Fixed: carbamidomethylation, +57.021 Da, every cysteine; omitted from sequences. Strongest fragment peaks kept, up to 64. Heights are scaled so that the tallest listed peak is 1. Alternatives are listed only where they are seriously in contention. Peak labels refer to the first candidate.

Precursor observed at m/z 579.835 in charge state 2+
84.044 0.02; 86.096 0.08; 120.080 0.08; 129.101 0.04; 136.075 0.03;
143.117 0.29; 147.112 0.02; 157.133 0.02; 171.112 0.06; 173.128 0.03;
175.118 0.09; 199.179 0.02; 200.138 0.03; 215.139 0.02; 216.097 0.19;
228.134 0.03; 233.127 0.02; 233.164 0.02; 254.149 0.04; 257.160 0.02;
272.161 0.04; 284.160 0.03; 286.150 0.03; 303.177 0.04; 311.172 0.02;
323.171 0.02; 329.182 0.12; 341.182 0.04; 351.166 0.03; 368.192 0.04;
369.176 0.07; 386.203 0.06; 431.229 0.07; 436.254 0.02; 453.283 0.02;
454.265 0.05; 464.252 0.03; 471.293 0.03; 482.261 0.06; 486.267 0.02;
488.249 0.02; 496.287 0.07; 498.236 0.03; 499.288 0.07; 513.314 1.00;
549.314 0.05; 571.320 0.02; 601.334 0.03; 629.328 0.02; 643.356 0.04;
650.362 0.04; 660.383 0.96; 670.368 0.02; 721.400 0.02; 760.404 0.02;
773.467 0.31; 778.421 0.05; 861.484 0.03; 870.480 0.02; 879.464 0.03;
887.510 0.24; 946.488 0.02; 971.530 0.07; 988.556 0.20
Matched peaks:
175.118,y1
303.177,y2
513.314,y4
660.383,y5
773.467,y6
887.510,y7
988.556,y8
171.112,b2
272.161,b3
386.203,b4
499.288,b5
286.150,y2-NH3
496.287,y4-NH3
643.356,y5-NH3
870.480,y7-NH3
971.530,y8-NH3
486.267,y8-NH3^2
254.149,b3-H2O
368.192,b4-H2O
369.176,b4-NH3
482.261,b5-NH3
629.328,b6-NH3
143.117,a2
471.293,a5
571.320,precursor-NH3^2
200.138,int(NL-CO)
215.139,int(IT)
216.097,int(TN)
228.134,int(NL)
311.172,int(ITN-H2O)
329.182,int(ITN)
84.044,Imm-Q-NH3
86.096,Imm-L/I
120.080,Imm-F
Peptide: GITNLFPIQR (prob. 99%)
Chemical formula: C53H87N15O14; Calculated monoisotopic mass: 1157.6557 Da; Bonds covered: 7 of 9; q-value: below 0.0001

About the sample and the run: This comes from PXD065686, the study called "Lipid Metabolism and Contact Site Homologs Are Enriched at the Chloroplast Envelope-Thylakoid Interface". The sample derives from Lathyrus oleraceus. Recorded for this sample: material: chloroplast membrane fraction; extract: sucrose gradient membrane fraction, in-gel tryptic digest. Protease: trypsin. Mass spectrometer used: Orbitrap Eclipse.